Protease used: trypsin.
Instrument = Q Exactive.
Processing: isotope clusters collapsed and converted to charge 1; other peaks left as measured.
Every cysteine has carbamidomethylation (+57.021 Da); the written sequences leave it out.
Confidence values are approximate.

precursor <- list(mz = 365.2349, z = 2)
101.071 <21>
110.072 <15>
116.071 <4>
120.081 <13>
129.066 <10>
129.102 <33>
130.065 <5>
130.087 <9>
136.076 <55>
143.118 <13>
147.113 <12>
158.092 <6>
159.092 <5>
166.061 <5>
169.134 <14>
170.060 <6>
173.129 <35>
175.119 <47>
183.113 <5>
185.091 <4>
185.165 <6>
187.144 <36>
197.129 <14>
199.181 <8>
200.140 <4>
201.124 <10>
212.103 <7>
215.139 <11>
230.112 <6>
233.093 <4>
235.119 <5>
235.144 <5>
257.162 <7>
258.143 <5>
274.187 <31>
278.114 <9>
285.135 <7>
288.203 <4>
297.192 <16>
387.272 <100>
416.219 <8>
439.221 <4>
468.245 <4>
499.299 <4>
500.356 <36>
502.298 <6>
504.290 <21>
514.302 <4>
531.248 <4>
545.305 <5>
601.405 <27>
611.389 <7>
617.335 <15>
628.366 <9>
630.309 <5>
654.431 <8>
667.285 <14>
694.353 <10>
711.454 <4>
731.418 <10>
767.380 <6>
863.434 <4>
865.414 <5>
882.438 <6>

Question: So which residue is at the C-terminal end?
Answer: It is arginine (R).

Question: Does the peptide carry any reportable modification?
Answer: Nope.

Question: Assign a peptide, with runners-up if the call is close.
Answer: GATIIVR, probability 0.98

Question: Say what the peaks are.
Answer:
a2	101.071
b2	129.066
y1-17	158.092
y1	175.119
b3-18	212.103
b3	230.112
y2-17	257.162
y2	274.187
y3	387.272
y4	500.356
y5	601.405
y6-18	654.431

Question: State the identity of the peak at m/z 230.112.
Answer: The peak at m/z 230.112 is the ion b3, which here means the first 3 residues (GAT), charge 1+.

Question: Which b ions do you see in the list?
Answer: b2 and b3.

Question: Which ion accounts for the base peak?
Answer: The peak at m/z 387.272 is the ion y3, which here means the last 3 residues (IVR), charge 1+.